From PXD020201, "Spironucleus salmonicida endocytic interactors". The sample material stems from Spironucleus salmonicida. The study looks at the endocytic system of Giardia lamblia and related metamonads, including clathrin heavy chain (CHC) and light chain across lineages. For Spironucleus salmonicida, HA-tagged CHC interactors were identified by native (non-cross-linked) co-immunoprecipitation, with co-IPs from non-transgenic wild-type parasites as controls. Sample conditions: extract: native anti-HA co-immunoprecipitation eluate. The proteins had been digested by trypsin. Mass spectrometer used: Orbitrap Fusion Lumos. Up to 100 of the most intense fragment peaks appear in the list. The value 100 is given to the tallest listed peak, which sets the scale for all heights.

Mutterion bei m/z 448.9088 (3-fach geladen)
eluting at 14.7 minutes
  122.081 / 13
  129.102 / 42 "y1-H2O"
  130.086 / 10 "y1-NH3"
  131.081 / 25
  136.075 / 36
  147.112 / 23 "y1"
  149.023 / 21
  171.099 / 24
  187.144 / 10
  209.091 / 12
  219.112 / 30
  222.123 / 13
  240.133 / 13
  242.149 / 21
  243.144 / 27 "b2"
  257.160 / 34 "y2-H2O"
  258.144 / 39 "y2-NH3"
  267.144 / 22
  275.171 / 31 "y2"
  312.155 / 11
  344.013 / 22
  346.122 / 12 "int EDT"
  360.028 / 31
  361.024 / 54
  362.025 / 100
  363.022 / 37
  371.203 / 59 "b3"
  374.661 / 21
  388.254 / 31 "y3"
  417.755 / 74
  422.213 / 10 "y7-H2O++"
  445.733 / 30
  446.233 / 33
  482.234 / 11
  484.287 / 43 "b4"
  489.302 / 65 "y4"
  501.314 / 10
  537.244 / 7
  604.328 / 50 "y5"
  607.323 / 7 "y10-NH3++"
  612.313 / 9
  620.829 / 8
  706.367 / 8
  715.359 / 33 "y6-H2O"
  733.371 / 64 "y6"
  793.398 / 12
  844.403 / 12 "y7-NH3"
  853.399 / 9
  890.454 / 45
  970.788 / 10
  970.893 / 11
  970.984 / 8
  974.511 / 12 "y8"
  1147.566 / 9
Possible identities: {"NKQLQEDTIQK": "confident"}
Chemical formula: C56H97N17O21
Mass error: +0.1 ppm
Share of listed intensity explained: 43%
Backbone bonds with an ion: 9 of 10
Protein: Flagellar outer dynein arm-docking complex protein (SS50377_19062, V6LAU6)
Protein positions: 462-472